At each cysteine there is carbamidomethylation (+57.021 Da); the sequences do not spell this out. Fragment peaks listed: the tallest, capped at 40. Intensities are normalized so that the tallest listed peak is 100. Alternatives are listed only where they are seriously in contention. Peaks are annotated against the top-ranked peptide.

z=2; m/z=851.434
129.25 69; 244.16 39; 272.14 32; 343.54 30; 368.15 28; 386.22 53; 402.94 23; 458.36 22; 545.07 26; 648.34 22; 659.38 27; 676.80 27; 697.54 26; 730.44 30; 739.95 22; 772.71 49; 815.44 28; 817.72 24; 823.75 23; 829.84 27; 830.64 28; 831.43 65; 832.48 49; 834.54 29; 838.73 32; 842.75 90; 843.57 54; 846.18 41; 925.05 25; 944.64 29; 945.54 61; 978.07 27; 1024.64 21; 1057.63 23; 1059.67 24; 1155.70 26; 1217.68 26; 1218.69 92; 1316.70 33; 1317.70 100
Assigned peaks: nothing assigned
Leading candidate: no confident match
Observed mass: 1700.853 Da

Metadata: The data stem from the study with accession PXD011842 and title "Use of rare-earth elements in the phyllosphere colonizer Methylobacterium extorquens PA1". Biological source: Methylorubrum extorquens PA1. Recorded for this sample: strain: PA1; material: bacterial cells; setting: in planta (Arabidopsis thaliana phyllosphere). Proteolysis was carried out with trypsin. How were the spectra acquired? On Orbitrap Fusion, using HCD. Fragment tolerance: 0.5 m/z.